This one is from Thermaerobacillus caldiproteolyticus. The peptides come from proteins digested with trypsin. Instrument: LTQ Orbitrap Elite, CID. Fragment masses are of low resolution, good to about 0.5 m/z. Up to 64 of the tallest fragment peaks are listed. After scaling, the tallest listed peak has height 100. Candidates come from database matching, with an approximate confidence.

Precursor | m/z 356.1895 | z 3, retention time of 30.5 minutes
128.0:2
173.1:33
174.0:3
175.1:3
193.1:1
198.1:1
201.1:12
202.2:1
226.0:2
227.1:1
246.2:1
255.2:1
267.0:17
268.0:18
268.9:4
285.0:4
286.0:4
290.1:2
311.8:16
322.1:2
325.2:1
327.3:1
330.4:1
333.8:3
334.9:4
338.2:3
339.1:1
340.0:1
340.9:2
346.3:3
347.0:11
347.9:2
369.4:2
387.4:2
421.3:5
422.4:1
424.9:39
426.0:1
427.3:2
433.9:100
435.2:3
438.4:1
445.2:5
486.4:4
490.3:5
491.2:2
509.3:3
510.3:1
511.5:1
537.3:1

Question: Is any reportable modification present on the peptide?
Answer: None.

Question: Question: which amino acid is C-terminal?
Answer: Lysine, i.e. K.

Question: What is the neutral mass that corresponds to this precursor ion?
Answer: It is 1065.547 Da, since (m/z − 1.00728) × 3 gives that value.

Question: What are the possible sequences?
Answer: SIEDLPQHK [secure]

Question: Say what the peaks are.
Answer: {"173.1": "a2", "201.1": "b2", "267.0": "y2-NH3", "311.8": "y5^2", "369.4": "y6^2", "424.9": "y7-H2O^2", "433.9": "y7^2", "445.2": "b4", "490.3": "y8^2", "509.3": "y4", "510.3": "y4 M+1"}

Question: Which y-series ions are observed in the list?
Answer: y4, y5, y6, y7 and y8.

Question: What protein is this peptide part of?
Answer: Inorganic pyrophosphatase (ppa, A0A7V9Z377), residues 112 to 120.

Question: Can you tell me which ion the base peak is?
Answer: The peak at m/z 433.9 is the ion y7^2, which here means the last 7 residues (EDLPQHK), charge 2+.